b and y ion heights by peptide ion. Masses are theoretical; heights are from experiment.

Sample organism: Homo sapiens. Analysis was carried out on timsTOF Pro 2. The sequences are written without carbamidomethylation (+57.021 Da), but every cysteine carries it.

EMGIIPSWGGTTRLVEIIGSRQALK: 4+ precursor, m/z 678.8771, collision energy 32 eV
318.112 99 (b3) | 431.196 100 (b4) | 436.769 76 (y8 2+)
493.311 78 (y9 2+) | 544.280 51 (b5) | 759.447 52 (y7)
871.518 15 (y16 2+) | 900.029 37 (y17 2+) | 920.985 7 (b17 2+)
985.615 67 (y9) | 1036.584 65 (y19 2+) | 1085.111 47 (y20 2+)

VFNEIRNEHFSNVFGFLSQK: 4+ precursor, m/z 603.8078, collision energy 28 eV
362.203 35 (y3) | 413.727 28 (y7 2+) | 475.287 18 (y4)
570.283 22 (b9 2+) | 622.356 25 (y5) | 643.817 21 (b10 2+)
679.377 88 (y6) | 687.333 52 (b11 2+) | 744.355 37 (b12 2+)
793.889 100 (b13 2+) | 826.446 26 (y7) | 867.423 14 (b14 2+)
895.934 28 (b15 2+) | 1026.010 6 (b17 2+) | 1139.559 9 (b9)

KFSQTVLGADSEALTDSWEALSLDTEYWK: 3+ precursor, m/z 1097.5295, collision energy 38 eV
496.255 63 (y3) | 726.346 93 (y5) | 804.461 90 (b7)
841.373 59 (y6) | 954.457 100 (y7) | 1033.489 53 (b19 2+)
1041.489 11 (y8) | 1047.547 30 (b10) | 1069.008 78 (b20 2+)
1125.550 88 (b21 2+) | 1154.573 23 (y9) | 1225.608 96 (b23 2+)
1225.610 58 (y10) | 1263.622 61 (b12) | 1354.652 9 (y11)

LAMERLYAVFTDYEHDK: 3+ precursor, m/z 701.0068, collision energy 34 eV
262.140 9 (y2) | 346.156 27 (y5 2+) | 399.199 40 (y3)
403.669 27 (y6 2+) | 439.234 41 (b7 2+) | 454.193 52 (y7 2+)
474.752 31 (b8 2+) | 524.286 32 (b9 2+) | 527.727 61 (y8 2+)
528.241 29 (y4) | 577.262 57 (y9 2+) | 597.821 28 (b10 2+)
601.313 20 (b5) | 648.344 33 (b11 2+) | 691.305 85 (y5)
705.858 31 (b12 2+) | 714.397 41 (b6) | 806.332 39 (y6)
877.460 23 (b7) | 893.426 43 (y14 2+) | 907.379 69 (y7)
920.440 27 (b15 2+) | 948.497 70 (b8) | 958.946 30 (y15 2+)
994.465 100 (y16 2+) | 1047.566 47 (b9) | 1054.448 28 (y8)
1153.516 45 (y9) | 1194.634 13 (b10) | 1224.553 28 (y10)
1387.616 25 (y11) | 1410.709 21 (b12)

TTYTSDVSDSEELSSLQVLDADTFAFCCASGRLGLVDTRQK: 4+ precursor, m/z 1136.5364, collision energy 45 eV
532.320 53 (y4) | 669.273 36 (b6) | 768.341 65 (b7)
916.521 52 (y8) | 969.985 63 (y17 2+) | 970.400 26 (b9)
1244.589 100 (y22 2+) | 1301.131 74 (y23 2+) | 1428.601 21 (b13)